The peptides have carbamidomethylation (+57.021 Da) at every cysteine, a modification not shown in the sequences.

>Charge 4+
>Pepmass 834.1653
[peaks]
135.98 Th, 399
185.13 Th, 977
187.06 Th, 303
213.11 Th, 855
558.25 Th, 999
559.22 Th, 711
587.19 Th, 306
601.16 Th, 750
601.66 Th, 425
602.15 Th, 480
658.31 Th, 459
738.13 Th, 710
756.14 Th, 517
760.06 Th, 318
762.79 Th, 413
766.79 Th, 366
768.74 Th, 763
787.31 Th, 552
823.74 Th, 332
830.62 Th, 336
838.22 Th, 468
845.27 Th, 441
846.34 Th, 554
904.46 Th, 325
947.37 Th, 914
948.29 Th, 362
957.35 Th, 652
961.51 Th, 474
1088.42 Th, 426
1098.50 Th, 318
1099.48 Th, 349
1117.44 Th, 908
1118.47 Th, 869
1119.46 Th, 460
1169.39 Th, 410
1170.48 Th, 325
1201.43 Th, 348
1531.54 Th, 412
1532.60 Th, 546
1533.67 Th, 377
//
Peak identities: y5 at 558.25 | y7 at 787.31 | y8 at 947.37 | y10 at 1117.44 | y14 at 1531.54 | y16++ at 904.46 | b2 at 213.11 | b10 at 1098.50 | b11 at 1169.39 | b15++ at 845.27 | a2 at 185.13 | Imm-Y at 135.98 | y8 13C at 948.29 | b11 13C at 1170.48
Peptide matches:
- IVIGEGERDEAPM(ox)LYIGEEVGICTQPDAKK	90%
Error: +1.6 ppm
Matched intensity: 39%
Cleavages seen: 10 of 29
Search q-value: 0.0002
From protein: D-fructose 1,6-bisphosphatase class 2/sedoheptulose 1,7-bisphosphatase (Tery_0948, Q117I5)
Location: 53-82
Neutral mass: 3332.632 Da
Order taken from the database: I1-V2, I3-E10, P12-L14, G17-V20, G21-I22, T24-Q25, P26-K30

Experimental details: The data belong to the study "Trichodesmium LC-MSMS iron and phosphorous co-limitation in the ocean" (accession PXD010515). The biological material was derived from Trichodesmium erythraeum IMS101. Sample details: strain: IMS101. Enzyme used for proteolysis: trypsin. Run on Orbitrap Fusion. Low-resolution MS/MS; allow 0.5 m/z on fragment masses.